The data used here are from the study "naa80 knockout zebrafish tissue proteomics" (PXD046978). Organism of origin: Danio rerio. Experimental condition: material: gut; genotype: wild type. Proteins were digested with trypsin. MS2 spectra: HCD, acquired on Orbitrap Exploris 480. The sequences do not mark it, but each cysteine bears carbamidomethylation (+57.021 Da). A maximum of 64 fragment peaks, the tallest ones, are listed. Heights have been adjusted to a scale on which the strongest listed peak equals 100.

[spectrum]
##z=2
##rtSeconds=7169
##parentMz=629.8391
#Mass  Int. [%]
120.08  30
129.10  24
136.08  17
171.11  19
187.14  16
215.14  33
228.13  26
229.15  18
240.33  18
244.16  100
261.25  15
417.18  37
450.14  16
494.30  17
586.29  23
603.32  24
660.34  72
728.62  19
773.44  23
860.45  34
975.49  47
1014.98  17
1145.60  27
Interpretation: LGLDSLGPFDPK (0.99)
PTMs: none
Mass error: +2.5 ppm
Bonds covered: 7 of 11
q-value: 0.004
Protein match: Formimidoyltransferase-cyclodeaminase (ftcd, A0A8M1PIL2)
Neutral mass: 1257.664 Da
Residues whose order the peaks leave open: S5-L6, P8-D10, P11-K12
Fragment ions: y2 (244.16); y5 (603.32); y6 (660.34); y8 (860.45); y9 (975.49); y11 (1145.60); b2 (171.11); y1-H2O (129.10); y5-NH3 (586.29); GPFD internal (417.18); immonium F (120.08)